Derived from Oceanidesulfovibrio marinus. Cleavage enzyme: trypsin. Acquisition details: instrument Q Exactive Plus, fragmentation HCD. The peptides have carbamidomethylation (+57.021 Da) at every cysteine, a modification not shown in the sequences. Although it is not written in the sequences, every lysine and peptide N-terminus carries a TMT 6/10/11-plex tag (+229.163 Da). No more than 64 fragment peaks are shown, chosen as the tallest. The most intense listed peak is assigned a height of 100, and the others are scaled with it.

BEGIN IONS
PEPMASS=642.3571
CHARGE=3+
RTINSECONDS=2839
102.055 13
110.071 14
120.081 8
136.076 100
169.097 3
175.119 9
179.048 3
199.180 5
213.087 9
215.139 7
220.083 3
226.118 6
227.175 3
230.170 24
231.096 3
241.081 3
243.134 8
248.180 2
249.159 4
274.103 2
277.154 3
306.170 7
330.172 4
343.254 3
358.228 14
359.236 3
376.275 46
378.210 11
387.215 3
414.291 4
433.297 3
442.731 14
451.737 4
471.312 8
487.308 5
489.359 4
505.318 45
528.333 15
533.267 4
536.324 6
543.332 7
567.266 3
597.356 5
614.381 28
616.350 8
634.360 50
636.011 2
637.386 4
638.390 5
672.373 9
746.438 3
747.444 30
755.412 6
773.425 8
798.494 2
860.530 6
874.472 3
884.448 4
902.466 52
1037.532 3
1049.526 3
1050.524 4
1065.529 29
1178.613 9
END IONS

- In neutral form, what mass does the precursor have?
  First m/z − 1.00728, then × 3: 1924.049 Da.

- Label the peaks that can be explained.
  y1 +K at 376.275 | y2 +E at 505.318 | y3 +E at 634.360 | y4 +L at 747.444 | y5 +L at 860.530 | b2 +AI at 414.291 | b3 +E at 543.332 | b4 +E at 672.373 | b5 +T at 773.425 | b6 +E at 902.466 | b7 +Y at 1065.529 | b8 +L at 1178.613 | y2-H2O at 487.308 | y3-H2O at 616.350 | b5-H2O at 755.412 | b6-H2O at 884.448 | a6 at 874.472 | a7 at 1037.532 | internal LL-CO at 199.180 | internal ET-H2O at 213.087 | internal IE-CO at 215.139 | internal LL at 227.175 | internal ET at 231.096 | internal IE at 243.134 | internal YL-CO at 249.159 | internal YL at 277.154 | imm E at 102.055 | imm Y at 136.076 | cleaved tag at 230.170

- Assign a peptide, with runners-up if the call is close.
  1) AIEETEYLLEEK: very high, 99%

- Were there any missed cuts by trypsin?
  No missed cleavages.

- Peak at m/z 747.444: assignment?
  The ion observed at m/z 747.444 is y4. It represents the last 4 residues (LEEK), charge 1+.

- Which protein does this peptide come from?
  MarR family transcriptional regulator (E8L03_17655, A0ABX6NKS4), residues 136 to 147 (shared; other genes: 1).

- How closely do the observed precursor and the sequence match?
  The error is +2.5 ppm, given a calculated m/z of 642.3555.